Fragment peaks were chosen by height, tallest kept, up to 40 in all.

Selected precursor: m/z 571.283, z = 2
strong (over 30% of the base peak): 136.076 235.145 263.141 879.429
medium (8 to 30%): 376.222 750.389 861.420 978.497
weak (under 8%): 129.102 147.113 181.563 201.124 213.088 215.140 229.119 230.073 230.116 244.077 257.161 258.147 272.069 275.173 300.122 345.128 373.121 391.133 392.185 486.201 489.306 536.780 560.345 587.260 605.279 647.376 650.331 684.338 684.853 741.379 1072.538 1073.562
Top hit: YVECSALTQK (firm)
Elemental formula: C49H80N12O17S; Calculated monoisotopic mass: 1140.5485 Da; Matched intensity: 89%; Cleavages seen: 9 of 9; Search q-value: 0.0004; Neutral mass: 1140.551 Da; Residues whose order the peaks leave open: none
Fragment assignments: 129.102 y1-H2O+ | 136.076 imm Y | 147.113 y1+ | 201.124 internal VE-CO | 215.140 internal LT | 229.119 internal VE | 230.116 internal TQ | 235.145 a2+ | 257.161 y2-H2O+ | 258.147 y2-NH3+ | 263.141 b2+ | 275.173 y2+ | 376.222 y3+ | 391.133 internal ECSA | 392.185 b3+ | 489.306 y4+ | 560.345 y5+ | 647.376 y6+ | 750.389 y7+ | 861.420 y8-H2O+ | 879.429 y8+ | 978.497 y9+

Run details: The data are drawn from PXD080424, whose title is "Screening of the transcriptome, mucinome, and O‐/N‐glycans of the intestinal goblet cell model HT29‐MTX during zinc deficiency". Sample origin: Homo sapiens. The proteins were cleaved with trypsin. Measured on Orbitrap Eclipse (HCD).